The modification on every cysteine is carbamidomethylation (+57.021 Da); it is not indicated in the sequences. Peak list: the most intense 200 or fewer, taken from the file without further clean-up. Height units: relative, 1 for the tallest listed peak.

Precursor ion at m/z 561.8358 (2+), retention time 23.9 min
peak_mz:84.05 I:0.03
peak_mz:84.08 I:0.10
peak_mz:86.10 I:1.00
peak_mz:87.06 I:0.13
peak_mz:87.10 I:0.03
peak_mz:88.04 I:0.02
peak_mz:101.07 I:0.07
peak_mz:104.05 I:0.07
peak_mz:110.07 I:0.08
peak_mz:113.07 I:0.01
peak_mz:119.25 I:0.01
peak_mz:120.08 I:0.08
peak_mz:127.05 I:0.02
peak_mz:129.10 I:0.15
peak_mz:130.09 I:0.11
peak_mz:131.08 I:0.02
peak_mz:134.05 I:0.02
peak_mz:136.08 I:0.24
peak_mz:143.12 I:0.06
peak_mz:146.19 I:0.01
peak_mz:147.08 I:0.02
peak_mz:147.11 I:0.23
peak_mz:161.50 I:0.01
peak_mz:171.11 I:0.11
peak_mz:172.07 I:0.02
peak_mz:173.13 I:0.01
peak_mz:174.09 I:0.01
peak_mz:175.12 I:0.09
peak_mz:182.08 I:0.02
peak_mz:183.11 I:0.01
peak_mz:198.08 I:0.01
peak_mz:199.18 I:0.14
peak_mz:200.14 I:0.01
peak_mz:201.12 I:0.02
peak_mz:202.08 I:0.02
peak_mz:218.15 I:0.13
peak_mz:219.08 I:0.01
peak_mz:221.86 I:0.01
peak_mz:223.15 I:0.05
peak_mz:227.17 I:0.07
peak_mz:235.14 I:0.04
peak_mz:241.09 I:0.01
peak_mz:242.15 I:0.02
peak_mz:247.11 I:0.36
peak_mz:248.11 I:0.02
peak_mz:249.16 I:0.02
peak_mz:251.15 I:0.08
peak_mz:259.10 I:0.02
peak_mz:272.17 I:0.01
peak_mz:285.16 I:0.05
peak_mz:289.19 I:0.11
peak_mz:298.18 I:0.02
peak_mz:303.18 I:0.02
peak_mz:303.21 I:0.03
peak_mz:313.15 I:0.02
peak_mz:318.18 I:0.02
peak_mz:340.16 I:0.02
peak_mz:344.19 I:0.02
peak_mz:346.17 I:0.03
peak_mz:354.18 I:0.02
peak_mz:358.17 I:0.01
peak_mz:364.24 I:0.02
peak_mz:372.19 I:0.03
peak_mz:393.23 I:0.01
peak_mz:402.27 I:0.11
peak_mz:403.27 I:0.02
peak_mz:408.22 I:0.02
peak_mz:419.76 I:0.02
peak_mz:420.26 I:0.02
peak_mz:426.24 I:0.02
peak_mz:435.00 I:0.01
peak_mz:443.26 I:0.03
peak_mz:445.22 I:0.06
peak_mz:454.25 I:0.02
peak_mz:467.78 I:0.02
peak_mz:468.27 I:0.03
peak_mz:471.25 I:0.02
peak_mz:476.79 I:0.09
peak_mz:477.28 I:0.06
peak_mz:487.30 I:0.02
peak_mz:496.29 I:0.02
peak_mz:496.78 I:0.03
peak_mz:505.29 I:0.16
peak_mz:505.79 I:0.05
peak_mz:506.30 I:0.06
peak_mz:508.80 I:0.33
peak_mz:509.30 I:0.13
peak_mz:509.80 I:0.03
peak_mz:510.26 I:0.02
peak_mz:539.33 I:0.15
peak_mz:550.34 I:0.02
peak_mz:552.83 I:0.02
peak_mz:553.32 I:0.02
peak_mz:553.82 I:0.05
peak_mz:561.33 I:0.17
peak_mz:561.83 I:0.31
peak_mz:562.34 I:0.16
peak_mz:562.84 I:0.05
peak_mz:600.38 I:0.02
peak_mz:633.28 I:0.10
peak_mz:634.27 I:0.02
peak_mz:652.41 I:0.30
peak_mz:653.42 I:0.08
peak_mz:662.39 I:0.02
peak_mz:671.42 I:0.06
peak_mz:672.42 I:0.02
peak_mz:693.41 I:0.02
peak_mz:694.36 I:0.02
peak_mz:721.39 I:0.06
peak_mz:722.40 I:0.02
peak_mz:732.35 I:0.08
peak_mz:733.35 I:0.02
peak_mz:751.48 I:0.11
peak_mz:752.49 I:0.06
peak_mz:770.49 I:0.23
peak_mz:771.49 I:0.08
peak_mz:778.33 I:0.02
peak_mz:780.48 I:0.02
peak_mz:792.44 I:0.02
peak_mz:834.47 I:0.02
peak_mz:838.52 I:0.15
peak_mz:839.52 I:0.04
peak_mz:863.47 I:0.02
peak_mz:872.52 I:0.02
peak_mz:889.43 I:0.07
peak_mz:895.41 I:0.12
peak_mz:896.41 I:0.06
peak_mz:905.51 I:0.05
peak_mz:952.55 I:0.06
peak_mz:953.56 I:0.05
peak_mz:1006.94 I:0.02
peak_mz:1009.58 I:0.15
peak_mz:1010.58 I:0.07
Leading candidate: LGNSVLHLAAK (prob. 99%)
Mods: none; Molecular formula: C50H87N15O14; Mass error: +1.2 ppm; Matched intensity: 59%; From protein: Nuclear factor NF-kappa-B p105 subunit (NFKB1, P19838); Position in protein: 614-624; Order taken from the database: none
Peak assignments:
mz,ion
147.11,y(1)
218.15,y(2)
289.19,y(3)
402.27,y(4)
539.33,y(5)
652.41,y(6)
751.48,y(7)
838.52,y(8)
419.76,y(8) 2+
952.55,y(9)
476.79,y(9) 2+
1009.58,y(10)
505.29,y(10) 2+
171.11,b(2)
285.16,b(3)
372.19,b(4)
471.25,b(5)
721.39,b(7)
834.47,b(8)
905.51,b(9)
129.10,y(1)-H2O
130.09,y(1)-NH3
200.14,y(2)-H2O
201.12,y(2)-NH3
467.78,y(9)-H2O 2+
468.27,y(9)-NH3 2+
496.29,y(10)-H2O 2+
496.78,y(10)-NH3 2+
354.18,b(4)-H2O
143.12,a(2)
344.19,a(4)
443.26,a(5)
552.83,precursor-H2O 2+
553.32,precursor-NH3 2+
561.83,precursor 2+
172.07,int GN
174.09,int NS-CO
202.08,int NS
223.15,int LH-CO
241.09,int GNS-H2O
251.15,int LH
259.10,int GNS
358.17,int GNSV
364.24,int LHL
393.23,int HLAA
84.08,K-NH3 immonium
86.10,L/I immonium
87.06,N immonium
110.07,H immonium
87.10,L/I immonium M+1
403.27,y(4) M+1
420.26,y(8) 2+ M+1
505.79,y(10) 2+ M+1
506.30,y(10) 2+ M+2
562.34,precursor 2+ M+1
562.84,precursor 2+ M+2
653.42,y(6) M+1
722.40,b(7) M+1
752.49,y(7) M+1
839.52,y(8) M+1
953.56,y(9) M+1
1010.58,y(10) M+1

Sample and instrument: Material from Homo sapiens was analysed. Fragmentation: HCD.